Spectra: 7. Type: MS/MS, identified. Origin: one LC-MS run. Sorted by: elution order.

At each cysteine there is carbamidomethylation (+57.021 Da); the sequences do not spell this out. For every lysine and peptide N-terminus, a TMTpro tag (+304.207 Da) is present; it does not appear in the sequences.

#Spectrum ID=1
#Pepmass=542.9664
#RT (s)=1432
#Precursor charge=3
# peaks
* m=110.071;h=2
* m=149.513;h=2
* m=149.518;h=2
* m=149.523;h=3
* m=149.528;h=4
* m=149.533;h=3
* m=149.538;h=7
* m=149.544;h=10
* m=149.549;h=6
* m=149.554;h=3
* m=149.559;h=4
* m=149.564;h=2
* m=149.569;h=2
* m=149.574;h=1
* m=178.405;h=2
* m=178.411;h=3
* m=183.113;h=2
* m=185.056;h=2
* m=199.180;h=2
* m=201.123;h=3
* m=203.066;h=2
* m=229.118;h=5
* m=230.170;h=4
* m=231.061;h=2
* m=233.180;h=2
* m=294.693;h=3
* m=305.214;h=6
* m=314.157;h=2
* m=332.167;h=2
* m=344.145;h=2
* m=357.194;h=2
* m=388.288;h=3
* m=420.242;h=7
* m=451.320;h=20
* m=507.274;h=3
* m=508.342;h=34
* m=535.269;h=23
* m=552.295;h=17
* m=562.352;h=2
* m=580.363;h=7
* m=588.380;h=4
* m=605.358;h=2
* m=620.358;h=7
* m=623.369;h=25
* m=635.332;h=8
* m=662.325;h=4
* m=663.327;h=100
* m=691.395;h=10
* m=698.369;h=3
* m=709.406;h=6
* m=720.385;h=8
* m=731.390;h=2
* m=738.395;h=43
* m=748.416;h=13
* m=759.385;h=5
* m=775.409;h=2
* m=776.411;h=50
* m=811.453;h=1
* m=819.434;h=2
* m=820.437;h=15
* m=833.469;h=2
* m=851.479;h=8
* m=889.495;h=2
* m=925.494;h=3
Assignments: internal LD-CO at 201.123, internal DD-CO at 203.066, internal LD at 229.118, internal DD at 231.061, tag ion at 305.214, internal LDD at 344.145, b1 at 420.242, y1 at 451.320, a2 at 507.274, y2 at 508.342, b2 at 535.269, y3-H2O at 605.358, y3 at 623.369, a3 at 635.332, b3 at 663.327, y4-H2O at 720.385, y4 at 738.395, a4 at 748.416, b4-NH3 at 759.385, b4 at 776.411, y5-H2O at 833.469, y5 at 851.479, b5 at 889.495
Top candidate: DDQLLDDGK 99%
Share of listed intensity explained: 69%
Order not fixed by the main ion series: none
Further peaks fit a co-eluting peptide: DSLAEVEEK/3 at m/z 543.31, with y2 at 580.363, b3 at 620.358, b4 at 691.395, y3 at 709.406, b5 at 820.437

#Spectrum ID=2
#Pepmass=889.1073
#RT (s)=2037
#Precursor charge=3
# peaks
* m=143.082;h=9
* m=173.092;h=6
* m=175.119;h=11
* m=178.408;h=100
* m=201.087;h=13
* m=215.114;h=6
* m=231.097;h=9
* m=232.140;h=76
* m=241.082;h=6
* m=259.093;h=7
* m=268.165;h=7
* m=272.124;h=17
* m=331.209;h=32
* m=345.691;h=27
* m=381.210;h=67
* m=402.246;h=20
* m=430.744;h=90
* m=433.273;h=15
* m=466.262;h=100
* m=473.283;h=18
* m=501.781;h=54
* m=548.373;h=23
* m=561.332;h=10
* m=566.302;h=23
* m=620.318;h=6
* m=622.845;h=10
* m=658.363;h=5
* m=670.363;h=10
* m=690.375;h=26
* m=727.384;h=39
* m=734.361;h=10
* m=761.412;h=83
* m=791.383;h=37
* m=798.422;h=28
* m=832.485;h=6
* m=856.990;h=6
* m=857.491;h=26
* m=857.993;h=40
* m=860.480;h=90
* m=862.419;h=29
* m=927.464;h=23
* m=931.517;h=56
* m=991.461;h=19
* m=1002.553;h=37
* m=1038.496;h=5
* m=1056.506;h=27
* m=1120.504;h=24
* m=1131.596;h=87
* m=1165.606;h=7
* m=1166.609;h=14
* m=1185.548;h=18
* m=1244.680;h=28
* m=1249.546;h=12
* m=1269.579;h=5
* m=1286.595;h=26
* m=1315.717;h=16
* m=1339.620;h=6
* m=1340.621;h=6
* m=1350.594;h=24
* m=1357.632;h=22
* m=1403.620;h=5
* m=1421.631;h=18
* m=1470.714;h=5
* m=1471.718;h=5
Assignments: internal AA at 143.082, internal AT at 173.092, y1 at 175.119, internal EA at 201.087, y2-NH3 at 215.114, internal TE at 231.097, y2 at 232.140, internal EE-H2O at 241.082, internal EE at 259.093, internal AAE at 272.124, y3 at 331.209, y4 at 402.246, b1 at 433.273, y5 at 473.283, b2 at 561.332, y6 at 620.318, y7-CH4SO at 670.363, b3 at 690.375, y8-CH4SO at 727.384, y7 at 734.361, b4 at 761.412, y8 at 791.383, y9-CH4SO at 798.422, a5 at 832.485, b5 at 860.480, y9 at 862.419, y10-CH4SO at 927.464, b6 at 931.517, y10 at 991.461, b7 at 1002.553, y11-CH4SO at 1056.506, y11 at 1120.504, b8 at 1131.596, y12-CH4SO at 1185.548, b9 at 1244.680, y12 at 1249.546, y13-CH4SO at 1286.595, b10 at 1315.717, y13 at 1350.594, y14-CH4SO at 1357.632, y14-H2O at 1403.620, y14 at 1421.631, y15-CH4SO at 1470.714, y15-CH4SO isotope at 1471.718
Top candidate: QQEAVAAEIATEEEAGNM(ox)AAVGR 99%
Share of listed intensity explained: 63%
Order not fixed by the main ion series: none

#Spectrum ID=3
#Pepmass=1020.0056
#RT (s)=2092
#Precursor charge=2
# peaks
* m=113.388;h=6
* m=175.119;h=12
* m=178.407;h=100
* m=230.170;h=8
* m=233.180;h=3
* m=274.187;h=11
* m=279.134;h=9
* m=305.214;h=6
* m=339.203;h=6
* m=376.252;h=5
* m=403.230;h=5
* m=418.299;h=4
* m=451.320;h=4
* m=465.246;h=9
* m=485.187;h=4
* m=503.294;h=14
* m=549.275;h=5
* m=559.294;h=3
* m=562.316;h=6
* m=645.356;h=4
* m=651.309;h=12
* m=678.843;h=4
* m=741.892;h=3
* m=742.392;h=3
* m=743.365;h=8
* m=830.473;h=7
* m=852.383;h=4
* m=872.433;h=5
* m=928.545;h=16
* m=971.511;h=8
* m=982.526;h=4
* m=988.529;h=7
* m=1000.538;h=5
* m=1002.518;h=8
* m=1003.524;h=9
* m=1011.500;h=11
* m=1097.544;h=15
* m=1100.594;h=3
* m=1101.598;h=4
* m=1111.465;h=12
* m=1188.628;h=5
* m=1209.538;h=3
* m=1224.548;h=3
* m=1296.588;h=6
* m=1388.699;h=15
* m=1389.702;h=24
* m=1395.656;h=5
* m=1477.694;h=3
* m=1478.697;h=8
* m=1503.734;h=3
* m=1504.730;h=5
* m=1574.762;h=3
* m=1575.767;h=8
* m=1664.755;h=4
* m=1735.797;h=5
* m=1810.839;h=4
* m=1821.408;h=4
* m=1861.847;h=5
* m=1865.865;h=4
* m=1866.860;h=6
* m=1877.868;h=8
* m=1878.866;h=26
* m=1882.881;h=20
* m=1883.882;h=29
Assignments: y1 at 175.119, tag ion at 305.214, b1 at 376.252, y4 at 503.294, b3 at 562.316, y7 at 830.473, y9 at 1002.518, y9 isotope at 1003.524, precursor-NH3++ at 1011.500, b9 at 1209.538, y13 at 1477.694
Top candidate: AADSICDGDLVDSQIR 90%
Share of listed intensity explained: 14%
Order not fixed by the main ion series: A2-D3, S4-D7, G8-D9, L10-D12, S13-I15

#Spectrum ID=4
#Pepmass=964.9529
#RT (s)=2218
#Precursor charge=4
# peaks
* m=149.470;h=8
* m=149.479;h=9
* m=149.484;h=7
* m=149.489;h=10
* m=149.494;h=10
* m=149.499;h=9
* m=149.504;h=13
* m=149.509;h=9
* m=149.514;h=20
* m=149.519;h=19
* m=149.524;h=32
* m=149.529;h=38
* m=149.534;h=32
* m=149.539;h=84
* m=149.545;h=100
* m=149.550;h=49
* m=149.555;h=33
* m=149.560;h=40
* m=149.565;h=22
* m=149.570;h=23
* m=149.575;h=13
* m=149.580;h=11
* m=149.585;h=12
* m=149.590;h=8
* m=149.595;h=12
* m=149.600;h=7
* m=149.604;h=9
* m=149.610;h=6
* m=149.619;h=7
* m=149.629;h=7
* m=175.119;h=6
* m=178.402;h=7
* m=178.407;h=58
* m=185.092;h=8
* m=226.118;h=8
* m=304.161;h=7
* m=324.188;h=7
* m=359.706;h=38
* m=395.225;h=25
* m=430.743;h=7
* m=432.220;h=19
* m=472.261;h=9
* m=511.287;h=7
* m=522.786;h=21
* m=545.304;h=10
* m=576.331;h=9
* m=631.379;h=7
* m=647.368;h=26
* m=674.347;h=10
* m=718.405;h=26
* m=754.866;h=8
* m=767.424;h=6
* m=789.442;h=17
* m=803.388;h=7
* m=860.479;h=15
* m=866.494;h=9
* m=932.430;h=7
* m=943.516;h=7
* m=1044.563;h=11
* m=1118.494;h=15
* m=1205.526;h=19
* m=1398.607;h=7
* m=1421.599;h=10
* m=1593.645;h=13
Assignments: y1 at 175.119, y2 at 304.161, y4 at 432.220, internal PTAGAL at 511.287, y5 at 545.304, b3 at 576.331, b4 at 647.368, y6 at 674.347, b5 at 718.405, b6 at 789.442, y7 at 803.388, b7 at 860.479, y8 at 932.430, b8-H2O at 943.516, b9-H2O at 1044.563, y10 at 1118.494, y11 at 1205.526, y13 at 1421.599, y15 at 1593.645
Top candidate: EAAAAAATTPAPTAGALYSGSEGDSESGEEEELGAER 90%
Share of listed intensity explained: 21%
Order not fixed by the main ion series: E1-A3, T8-E22, G23-D24, S25-E26, G28-E29, G34-A35

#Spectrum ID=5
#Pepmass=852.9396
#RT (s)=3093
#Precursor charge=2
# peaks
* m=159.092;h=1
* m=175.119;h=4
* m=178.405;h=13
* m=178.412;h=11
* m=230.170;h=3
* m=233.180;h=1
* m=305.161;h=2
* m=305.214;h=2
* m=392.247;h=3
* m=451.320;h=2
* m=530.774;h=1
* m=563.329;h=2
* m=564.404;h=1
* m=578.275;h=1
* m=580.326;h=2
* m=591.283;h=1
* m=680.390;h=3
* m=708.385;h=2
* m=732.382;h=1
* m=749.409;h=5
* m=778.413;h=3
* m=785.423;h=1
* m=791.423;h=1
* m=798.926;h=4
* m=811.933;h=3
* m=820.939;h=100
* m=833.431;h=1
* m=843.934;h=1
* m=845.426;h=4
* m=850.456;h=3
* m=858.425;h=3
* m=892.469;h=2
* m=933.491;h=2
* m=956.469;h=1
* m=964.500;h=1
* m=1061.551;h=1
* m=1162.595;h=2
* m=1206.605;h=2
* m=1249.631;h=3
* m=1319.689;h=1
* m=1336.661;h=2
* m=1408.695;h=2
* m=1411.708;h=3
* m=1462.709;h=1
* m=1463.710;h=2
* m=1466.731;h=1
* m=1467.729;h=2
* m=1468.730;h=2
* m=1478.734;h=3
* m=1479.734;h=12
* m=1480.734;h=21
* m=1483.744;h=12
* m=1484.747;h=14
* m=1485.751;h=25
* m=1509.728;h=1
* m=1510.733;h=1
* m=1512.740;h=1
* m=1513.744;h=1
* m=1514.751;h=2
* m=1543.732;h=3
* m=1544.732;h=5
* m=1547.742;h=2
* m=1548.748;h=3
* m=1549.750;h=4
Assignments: immonium W at 159.092, y1 at 175.119, y2-NH3 at 305.161, tag ion at 305.214, b1 at 392.247, y5 at 563.329, b3 at 580.326, a4 at 680.390, b4 at 708.385, y6-NH3 at 732.382, y6 at 749.409, b5-CH4SO at 791.423, precursor-CH4SO++ at 820.939, y7-NH3 at 833.431, precursor-H2O++ at 843.934, y7 at 850.456, b6-CH4SO at 892.469, y8-CH4SO at 933.491, b6 at 956.469, y9-CH4SO at 1061.551, y10-CH4SO at 1162.595, b9-CH4SO at 1206.605, y11-CH4SO at 1249.631, b10-CH4SO at 1319.689, b11-H2O at 1512.740, b11-NH3 at 1513.744, b11-NH3 isotope at 1514.751
Top candidate: SSTQM(ox)TWGALFR 90%
Share of listed intensity explained: 46%
Order not fixed by the main ion series: S2-T3, G8-F11

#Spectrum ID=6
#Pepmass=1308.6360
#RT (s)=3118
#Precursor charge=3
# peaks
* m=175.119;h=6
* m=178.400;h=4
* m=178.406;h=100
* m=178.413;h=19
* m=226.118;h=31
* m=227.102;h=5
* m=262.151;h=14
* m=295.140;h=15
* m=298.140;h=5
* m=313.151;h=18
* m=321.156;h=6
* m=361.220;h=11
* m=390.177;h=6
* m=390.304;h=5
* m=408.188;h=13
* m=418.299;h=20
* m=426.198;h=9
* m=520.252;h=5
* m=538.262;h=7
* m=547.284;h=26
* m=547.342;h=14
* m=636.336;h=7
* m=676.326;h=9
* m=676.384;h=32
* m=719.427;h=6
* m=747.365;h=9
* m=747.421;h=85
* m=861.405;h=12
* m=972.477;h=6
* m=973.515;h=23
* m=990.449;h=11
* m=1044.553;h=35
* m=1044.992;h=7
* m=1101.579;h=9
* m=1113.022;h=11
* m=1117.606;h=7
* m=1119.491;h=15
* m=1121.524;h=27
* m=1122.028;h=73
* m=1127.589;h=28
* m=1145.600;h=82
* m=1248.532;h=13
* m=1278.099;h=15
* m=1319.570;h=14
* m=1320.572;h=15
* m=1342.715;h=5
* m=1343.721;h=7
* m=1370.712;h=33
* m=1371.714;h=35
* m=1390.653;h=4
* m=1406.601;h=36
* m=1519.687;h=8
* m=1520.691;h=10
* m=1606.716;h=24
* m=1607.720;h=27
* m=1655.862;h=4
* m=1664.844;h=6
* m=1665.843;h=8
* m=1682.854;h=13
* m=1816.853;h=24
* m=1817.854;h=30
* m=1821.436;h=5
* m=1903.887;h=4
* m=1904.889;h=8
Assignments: y1 at 175.119, internal PQ at 226.118, internal PE at 227.102, y2 at 262.151, internal QPS-H2O at 295.140, internal EAP at 298.140, internal QPS at 313.151, y3 at 361.220, a1 at 390.304, b1 at 418.299, internal PGPSS at 426.198, internal PQPSQ at 538.262, y5 at 547.284, b2 at 547.342, y6 at 676.326, b3 at 676.384, a4 at 719.427, y7 at 747.365, b4 at 747.421, y8 at 861.405, b6 at 973.515, y9 at 990.449, b7 at 1044.553, y22-NH3++ at 1113.022, a8 at 1117.606, y10 at 1119.491, y22++ at 1121.524, b8-H2O at 1127.589, b8 at 1145.600, y11 at 1248.532, y12 at 1319.570, y12 isotope at 1320.572, a10 at 1342.715, a10 isotope at 1343.721, b10 at 1370.712, b10 isotope at 1371.714, y13 at 1406.601, y14 at 1519.687, y14 isotope at 1520.691, y15 at 1606.716, y15 isotope at 1607.720, b13-H2O at 1664.844, b13-NH3 at 1665.843, b13 at 1682.854, y17 at 1816.853, y17 isotope at 1817.854, y18 at 1903.887, y18 isotope at 1904.889
Top candidate: IEEAPEATPQPSQPGPSSPISLSAEEENAEGEVSR 99%
Share of listed intensity explained: 76%
Order not fixed by the main ion series: P5-E6, P9-Q10, P11-Q13, P14-S17, P19-I20, G31-E32

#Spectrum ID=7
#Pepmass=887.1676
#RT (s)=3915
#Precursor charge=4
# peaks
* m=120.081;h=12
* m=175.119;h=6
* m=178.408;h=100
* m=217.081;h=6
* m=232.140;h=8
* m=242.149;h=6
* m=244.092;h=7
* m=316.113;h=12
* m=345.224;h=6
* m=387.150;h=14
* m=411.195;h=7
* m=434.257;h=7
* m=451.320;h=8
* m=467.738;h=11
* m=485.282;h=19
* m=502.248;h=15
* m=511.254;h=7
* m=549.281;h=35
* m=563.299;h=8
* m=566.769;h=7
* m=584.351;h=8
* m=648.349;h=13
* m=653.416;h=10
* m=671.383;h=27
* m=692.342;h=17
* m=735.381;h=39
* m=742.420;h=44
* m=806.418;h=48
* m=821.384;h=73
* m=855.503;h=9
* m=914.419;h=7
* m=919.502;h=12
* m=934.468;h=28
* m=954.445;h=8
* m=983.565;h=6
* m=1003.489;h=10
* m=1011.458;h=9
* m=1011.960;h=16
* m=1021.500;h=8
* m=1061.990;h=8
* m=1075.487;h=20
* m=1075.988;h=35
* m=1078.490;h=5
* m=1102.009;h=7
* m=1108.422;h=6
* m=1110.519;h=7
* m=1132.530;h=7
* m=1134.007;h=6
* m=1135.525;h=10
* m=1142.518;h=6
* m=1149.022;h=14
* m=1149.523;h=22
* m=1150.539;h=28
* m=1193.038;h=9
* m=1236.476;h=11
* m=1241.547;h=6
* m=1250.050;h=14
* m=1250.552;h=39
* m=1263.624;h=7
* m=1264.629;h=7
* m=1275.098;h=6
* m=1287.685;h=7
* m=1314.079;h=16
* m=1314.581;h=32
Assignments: immonium F at 120.081, y1 at 175.119, internal SE at 217.081, y2 at 232.140, internal LQ at 242.149, internal DQ at 244.092, y3 at 345.224, b1 at 434.257, y5-CH4SO at 485.282, y5 at 549.281, b2 at 563.299, y6-CH4SO at 584.351, y6 at 648.349, y7-CH4SO at 671.383, b3 at 692.342, y7 at 735.381, y8-CH4SO at 742.420, y8 at 806.418, b4 at 821.384, y9-CH4SO at 855.503, y9 at 919.502, b5 at 934.468, y10-CH4SO at 983.565, b6-H2O at 1003.489, b14++ at 1011.458, b14++ isotope at 1011.960, b6 at 1021.500, b15++ at 1075.487, b15++ isotope at 1075.988, b7-H2O at 1132.530, b16++ at 1149.022, b16++ isotope at 1149.523, b7 at 1150.539, b18-NH3++ at 1241.547, b18++ at 1250.050, b18++ isotope at 1250.552, b8 at 1263.624, b8 isotope at 1264.629, b19++ at 1314.079, b19++ isotope at 1314.581
Top candidate: EEEEISELQEDDRDQFSDQLASVGM(ox)LGR 99%
Share of listed intensity explained: 72%
Order not fixed by the main ion series: Q9-D14, S17-D18, G24-M25

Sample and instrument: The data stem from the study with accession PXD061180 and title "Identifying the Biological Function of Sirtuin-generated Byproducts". The analysed material came from Homo sapiens. Sample conditions: strain: HCT116; material: cell lysate; extract: soluble fraction after 48-58 °C heat gradient; multiplexed treatments: water control, O-acetyl-ADP-ribose, ADP-ribose, nicotinamide, NAD, AMP (1 mM each). Digest: trypsin. For these measurements the instrument was Orbitrap Fusion Lumos and fragmentation was done by HCD.